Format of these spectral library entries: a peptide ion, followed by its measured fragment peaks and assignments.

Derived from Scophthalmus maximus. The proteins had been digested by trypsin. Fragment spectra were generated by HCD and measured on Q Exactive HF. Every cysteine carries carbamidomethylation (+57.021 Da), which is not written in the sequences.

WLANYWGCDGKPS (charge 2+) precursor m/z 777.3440
110.071	32	?
120.080	24	?
129.102	59	?
130.065	23	?
130.086	15	?
136.076	56	imm(Y)
143.118	14	?
147.076	13	?
147.113	22	?
159.091	46	imm(W)
175.119	22	?
186.123	12	int. GK
187.143	12	?
200.141	19	?
203.103	81	y2+
223.107	14	?
225.970	10	?
227.102	9	?
228.134	10	?
253.092	14	?
255.149	37	?
260.197	9	?
272.176	100	a2+
283.142	13	?
294.144	17	?
300.170	55	b2+
324.125	10	?
388.217	9	y4+
390.107	9	int. GCDG
440.226	9	?
518.198	13	?
520.240	16	?
535.226	9	y9++
620.314	10	a5+
631.287	9	b5-NH3+
635.278	10	?
648.309	14	b5+
662.363	41	?
687.310	9	?
704.278	20	?
720.298	38	y7+
755.346	9	?
759.361	10	?
760.362	15	?
767.875	14	?
768.375	18	?
769.348	10	?
867.338	13	?
906.380	44	y8+
932.444	16	?
933.477	21	?
934.457	10	?
981.477	11	?
982.924	13	?
1029.517	11	?
1034.539	26	?
1039.463	17	?
1069.437	23	y9+
1183.480	29	y10+
1229.662	11	?
1254.521	87	y11+
1260.627	16	?
1367.601	14	y12+
1407.673	9	?
Assignment confidence: high

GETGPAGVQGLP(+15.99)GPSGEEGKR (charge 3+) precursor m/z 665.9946
114.390	5	?
129.102	4	?
141.066	13	?
159.076	25	a2+
171.076	4	int. P(+15.99)G
175.119	9	y1+
187.071	34	b2+
226.119	4	int. GPA
270.108	4	b3-H2O+
285.157	4	int. GVQ
288.119	6	b3+
299.173	5	int. QGL
327.129	8	b4-H2O+
345.140	4	b4+
354.217	4	?
360.235	3	y3+
430.216	26	y8++
453.242	3	?
455.262	6	?
458.728	5	y9++
465.242	4	?
483.257	4	?
489.277	4	y4+
495.220	5	b6-H2O+
506.245	4	y10-H2O++
510.268	3	int. PAGVQG
515.251	85	y10++
551.285	24	?
570.294	9	y18+++
595.355	4	?
600.302	5	y12++
623.355	7	?
648.338	4	?
649.328	5	?
650.322	3	?
651.314	5	b8-H2O+
655.826	9	y13-NH3++
659.985	3	prec-H2O+++
660.329	5	?
664.337	12	y13++
675.339	8	y6+
680.371	5	?
713.863	5	y14++
742.376	11	y15++
742.876	12	y15++ iso1
762.369	8	y7+
763.398	5	?
777.907	7	y16++
778.394	6	?
826.425	31	y17++
836.387	10	b10-H2O+
854.403	4	b10+
854.934	23	y18++
859.427	11	y8+
905.460	20	y19++
916.454	14	y9+
949.481	8	b11-H2O+
950.472	4	?
967.492	3	b11+
1029.497	100	y10+
1199.606	12	y12+
1200.590	8	?
1327.659	6	y13+
1328.645	4	?
Assignment confidence: fairly high